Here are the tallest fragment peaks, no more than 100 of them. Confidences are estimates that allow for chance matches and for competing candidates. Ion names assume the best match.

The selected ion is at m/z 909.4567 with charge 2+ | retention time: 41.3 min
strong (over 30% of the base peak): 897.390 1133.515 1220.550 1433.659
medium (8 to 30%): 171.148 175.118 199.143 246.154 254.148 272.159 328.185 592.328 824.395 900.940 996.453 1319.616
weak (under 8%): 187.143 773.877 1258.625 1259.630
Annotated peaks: y10 1220.550; y12 1433.659; y7 897.390; y9 1133.515; y2 246.154; b3 272.159; y1 175.118; y8 996.453; b3-18 254.148; parent-17^2 900.940; y11 1319.616; y14^2 824.395; y13^2 773.877
Peptide call: GITINVSHVEYQ[Deamidated]TEAR, probability 0.90
Elemental formula: C78H124N22O28; Theoretical neutral mass: 1816.8955 Da; Matched intensity: 78%; Order not fixed by the main ion series: G1-I2, E10-E14

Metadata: Sample conditions: organism: Homo sapiens; material: dental calculus (archaeological); extract: SP3 protein extraction, trypsin digest. Enzyme: trypsin. MS instrument: Q Exactive.